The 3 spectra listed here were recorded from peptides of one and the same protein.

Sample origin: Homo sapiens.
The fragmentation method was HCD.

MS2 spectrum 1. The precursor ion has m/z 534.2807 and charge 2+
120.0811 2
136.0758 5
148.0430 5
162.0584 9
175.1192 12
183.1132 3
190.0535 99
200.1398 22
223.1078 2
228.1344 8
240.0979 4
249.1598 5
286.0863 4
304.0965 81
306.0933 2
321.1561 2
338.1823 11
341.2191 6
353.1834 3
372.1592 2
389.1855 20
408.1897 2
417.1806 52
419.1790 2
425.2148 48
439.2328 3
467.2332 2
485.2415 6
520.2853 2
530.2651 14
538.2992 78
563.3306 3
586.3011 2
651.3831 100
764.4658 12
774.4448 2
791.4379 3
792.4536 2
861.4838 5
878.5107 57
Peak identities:
136.0758 imm(Y)
162.0584 a1+
175.1192 y1+
190.0535 b1+
200.1398 internal NL-CO
228.1344 internal NL
240.0979 b2-CH4SO+
286.0863 b2-H2O+
304.0965 b2+
321.1561 y2-NH3+
338.1823 y2+
341.2191 internal NLL
353.1834 b3-CH4SO+
389.1855 a3+
408.1897 y3-NH3+
417.1806 b3+
425.2148 y3+
520.2853 y4-H2O+
530.2651 b4+
538.2992 y4+
651.3831 y5+
764.4658 y6+
861.4838 y7-NH3+
878.5107 y7+
Peptide call: [Acetyl]-M[Oxidation]NLLLSYR
Estimated confidence: 99%

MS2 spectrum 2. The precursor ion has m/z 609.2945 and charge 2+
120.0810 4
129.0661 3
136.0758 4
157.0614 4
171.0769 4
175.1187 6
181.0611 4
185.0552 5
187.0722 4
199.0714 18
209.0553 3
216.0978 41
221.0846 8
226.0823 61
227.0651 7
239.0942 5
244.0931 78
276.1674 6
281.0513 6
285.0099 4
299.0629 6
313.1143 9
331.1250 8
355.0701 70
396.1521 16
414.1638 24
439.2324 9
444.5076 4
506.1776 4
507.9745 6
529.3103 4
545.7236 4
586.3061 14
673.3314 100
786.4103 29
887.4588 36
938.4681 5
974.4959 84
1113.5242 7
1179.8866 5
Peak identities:
120.0810 imm(F)
136.0758 imm(Y)
175.1187 y1+
216.0978 a2+
226.0823 b2-H2O+
227.0651 b2-NH3+
244.0931 b2+
276.1674 y2+
313.1143 b3-H2O+
331.1250 b3+
414.1638 b4-H2O+
439.2324 y3+
586.3061 y4+
673.3314 y5+
786.4103 y6+
887.4588 y7+
974.4959 y8+
Peptide call: NESTISFYTR
Estimated confidence: 99%

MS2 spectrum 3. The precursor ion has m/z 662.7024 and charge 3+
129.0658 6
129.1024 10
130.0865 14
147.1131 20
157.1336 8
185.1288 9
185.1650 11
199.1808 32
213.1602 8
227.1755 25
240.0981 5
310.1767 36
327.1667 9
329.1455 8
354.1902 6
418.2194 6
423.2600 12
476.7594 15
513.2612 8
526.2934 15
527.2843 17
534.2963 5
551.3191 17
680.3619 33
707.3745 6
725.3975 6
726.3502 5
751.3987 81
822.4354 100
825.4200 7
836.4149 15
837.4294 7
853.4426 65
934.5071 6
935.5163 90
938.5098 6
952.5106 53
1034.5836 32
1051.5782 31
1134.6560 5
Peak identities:
129.1024 y1-H2O+
130.0865 y1-NH3+
147.1131 y1+
157.1336 internal LA-CO
185.1288 internal LA
185.1650 internal VL-CO
199.1808 a2+
213.1602 internal VL
227.1755 b2+
310.1767 y2+
327.1667 internal PTQ
329.1455 internal AEQ
423.2600 y3+
527.2843 b5+
534.2963 y4-NH3+
551.3191 y4+
680.3619 y5+
707.3745 b7-H2O+
751.3987 y6+
822.4354 y7+
836.4149 b8-NH3+
853.4426 b8+
934.5071 b9-H2O+
935.5163 y8+
952.5106 b9+
1034.5836 y9+
1051.5782 b10+
Peptide call: ILANDPTQVVLAAEQLYK
Estimated confidence: 99%

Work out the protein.
Mitogen-activated protein kinase kinase kinase 6 (MAP3K6, O95382).

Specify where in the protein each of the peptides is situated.
MNLLLSYR (278-285), ILANDPTQVVLAAEQLYK (449-466), NESTISFYTR (744-753).

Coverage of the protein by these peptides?
36 of 1288 residues; coverage 3%.